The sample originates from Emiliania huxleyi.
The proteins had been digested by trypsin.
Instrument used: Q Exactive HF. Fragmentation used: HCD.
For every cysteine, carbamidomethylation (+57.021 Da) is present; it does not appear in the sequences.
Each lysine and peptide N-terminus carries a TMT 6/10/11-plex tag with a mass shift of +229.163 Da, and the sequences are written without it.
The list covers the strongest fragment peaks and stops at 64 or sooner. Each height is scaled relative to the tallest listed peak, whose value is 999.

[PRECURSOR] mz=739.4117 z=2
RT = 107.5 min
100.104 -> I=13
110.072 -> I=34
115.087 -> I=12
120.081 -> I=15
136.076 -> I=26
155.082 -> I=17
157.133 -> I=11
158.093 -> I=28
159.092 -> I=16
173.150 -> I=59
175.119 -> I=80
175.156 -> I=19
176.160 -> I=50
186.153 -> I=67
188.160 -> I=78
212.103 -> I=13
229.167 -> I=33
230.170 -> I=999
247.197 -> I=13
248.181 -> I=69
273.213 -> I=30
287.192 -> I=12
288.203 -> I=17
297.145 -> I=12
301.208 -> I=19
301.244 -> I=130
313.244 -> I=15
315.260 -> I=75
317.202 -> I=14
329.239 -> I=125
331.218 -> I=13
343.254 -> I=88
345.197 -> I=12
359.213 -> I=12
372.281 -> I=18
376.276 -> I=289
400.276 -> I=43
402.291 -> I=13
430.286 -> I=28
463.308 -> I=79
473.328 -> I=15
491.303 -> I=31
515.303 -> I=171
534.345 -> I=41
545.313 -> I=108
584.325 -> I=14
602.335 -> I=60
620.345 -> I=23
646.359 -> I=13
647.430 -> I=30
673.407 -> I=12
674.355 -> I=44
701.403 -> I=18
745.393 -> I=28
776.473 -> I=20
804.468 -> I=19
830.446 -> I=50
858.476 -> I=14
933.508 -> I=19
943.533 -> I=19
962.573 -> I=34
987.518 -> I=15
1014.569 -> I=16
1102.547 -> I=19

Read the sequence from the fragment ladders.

The precursor ion (m/z 739.4117, charge 2+) has a neutral mass of 1476.809 Da.

The y ladder begins at 19.018 (water plus a proton) and is read from the C-terminus:
y1 376.276: +357.258 = K(+229.16)
y2 491.303: +115.027 = D
y3 620.345: +129.042 = E
y5 804.468: +184.123 = a mass that would fit A + L/I
y6 933.508: +129.040 = E
Gap between the last y ion and the whole peptide (MH+): 544.31 = an open gap

b series, read from the N-terminus, beginning at a proton (1.007):
b1 343.254: +342.247 = L/I with the terminal +229.16
b2 430.286: +87.032 = S
b3 545.313: +115.027 = D
b4 674.355: +129.042 = E
b5 745.393: +71.038 = A
b6 858.476: +113.083 = L/I
b7 987.518: +129.042 = E
b8 1102.547: +115.029 = D
Between the last b ion and the whole peptide (MH+ - H2O): 357.26 = K(+229.16)

Answer: the peptide is LSDEALEDK, with calculated mass 1476.808 Da. These steps cannot tell L from I.

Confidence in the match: 0.99
Fragment matches: cleaved tag (230.17); y1 (376.28); b3 (545.31); b1 (343.25); a1 (315.26); y3-H2O (602.34); b4 (674.36); y2 (491.30); b5 (745.39); b2 (430.29); y3 (620.35); b8 (1102.55); y5 (804.47); y6 (933.51); b7 (987.52); b6 (858.48); a2 (402.29); a4 (646.36)